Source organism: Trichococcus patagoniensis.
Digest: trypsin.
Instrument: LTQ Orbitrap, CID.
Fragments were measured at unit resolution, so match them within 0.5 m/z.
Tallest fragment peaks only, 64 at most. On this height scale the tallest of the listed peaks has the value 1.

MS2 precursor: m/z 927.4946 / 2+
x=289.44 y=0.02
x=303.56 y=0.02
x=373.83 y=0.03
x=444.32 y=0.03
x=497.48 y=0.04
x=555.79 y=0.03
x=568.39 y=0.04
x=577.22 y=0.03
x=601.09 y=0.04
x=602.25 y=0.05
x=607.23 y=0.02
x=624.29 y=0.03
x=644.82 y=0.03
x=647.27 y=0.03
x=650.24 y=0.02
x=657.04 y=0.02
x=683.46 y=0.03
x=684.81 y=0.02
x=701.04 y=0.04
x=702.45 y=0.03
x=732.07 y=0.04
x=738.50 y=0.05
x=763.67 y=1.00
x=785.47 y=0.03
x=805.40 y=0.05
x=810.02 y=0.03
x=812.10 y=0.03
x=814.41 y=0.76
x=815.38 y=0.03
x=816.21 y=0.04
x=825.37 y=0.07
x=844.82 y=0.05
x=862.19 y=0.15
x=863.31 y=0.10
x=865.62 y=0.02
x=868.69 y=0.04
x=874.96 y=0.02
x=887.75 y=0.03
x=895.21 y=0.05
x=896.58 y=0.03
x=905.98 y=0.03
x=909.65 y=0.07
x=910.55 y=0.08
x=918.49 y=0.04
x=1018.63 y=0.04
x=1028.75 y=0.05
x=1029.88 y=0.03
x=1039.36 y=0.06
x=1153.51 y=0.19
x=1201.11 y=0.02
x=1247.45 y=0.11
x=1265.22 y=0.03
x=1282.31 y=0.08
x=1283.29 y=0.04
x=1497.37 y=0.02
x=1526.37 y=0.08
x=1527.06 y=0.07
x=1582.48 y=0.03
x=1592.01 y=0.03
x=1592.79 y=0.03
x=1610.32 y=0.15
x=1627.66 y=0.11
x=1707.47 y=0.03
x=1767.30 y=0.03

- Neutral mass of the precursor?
  The expression (m/z − 1.00728) × 2 evaluates to 1852.975 Da.

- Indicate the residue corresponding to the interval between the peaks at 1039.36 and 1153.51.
  The two peaks differ by 114.15; this matches asparagine (N), residue mass 114.04.

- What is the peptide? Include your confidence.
  LITPFENITAM(ox)YSLPK (very high, 99%)

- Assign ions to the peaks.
  m/z 763.67: y13++
m/z 814.41: y14++
m/z 1153.51: y10
m/z 862.19: y15-H2O++ or y15-NH3++
m/z 1610.32: b14 or y14-NH3
m/z 1247.45: b11
m/z 1627.66: y14
m/z 825.37: y7
m/z 1039.36: y9
m/z 701.04: b6
m/z 918.49: prec-H2O++
m/z 577.22: y10++
m/z 607.23: y5
m/z 1497.37: b13

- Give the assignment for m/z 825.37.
  Ion y7 is the peak at m/z 825.37: the last 7 residues (AMYSLPK), charge 1+.

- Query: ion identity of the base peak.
  m/z 763.67 represents y13++, namely the last 13 residues (PFENITAMYSLPK), charge 2+.